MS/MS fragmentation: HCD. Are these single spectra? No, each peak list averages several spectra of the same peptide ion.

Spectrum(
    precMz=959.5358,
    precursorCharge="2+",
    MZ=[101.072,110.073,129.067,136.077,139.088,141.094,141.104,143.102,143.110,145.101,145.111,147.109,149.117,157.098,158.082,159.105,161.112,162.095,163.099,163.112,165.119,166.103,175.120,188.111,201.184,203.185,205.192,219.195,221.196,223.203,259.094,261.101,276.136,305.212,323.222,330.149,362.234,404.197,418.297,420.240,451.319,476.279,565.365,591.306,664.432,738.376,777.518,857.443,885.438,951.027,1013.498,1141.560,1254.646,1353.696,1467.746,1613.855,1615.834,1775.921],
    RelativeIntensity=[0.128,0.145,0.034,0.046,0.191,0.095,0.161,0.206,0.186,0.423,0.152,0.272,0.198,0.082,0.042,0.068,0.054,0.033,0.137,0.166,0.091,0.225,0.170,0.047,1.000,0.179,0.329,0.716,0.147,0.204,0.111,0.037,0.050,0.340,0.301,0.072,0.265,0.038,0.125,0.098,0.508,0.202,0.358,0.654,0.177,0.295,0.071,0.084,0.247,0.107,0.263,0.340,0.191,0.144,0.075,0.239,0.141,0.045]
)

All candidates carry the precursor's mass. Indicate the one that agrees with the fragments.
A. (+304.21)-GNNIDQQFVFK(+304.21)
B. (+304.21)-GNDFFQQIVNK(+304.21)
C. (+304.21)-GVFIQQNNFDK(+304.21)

(B)
b and y ion matches: 4 for A, 14 for B and 3 for C.

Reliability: near certain
Peak annotations: {"101.072": "imm Q", "305.212": "intact tag", "362.234": "b1", "404.197": "int FQQ", "451.319": "y1", "476.279": "b2", "565.365": "y2", "591.306": "b3", "664.432": "y3", "738.376": "b4", "777.518": "y4", "857.443": "a5", "885.438": "b5", "951.027": "parent-NH3²⁺", "1013.498": "b6", "1141.560": "b7", "1254.646": "b8", "1353.696": "b9", "1467.746": "b10"}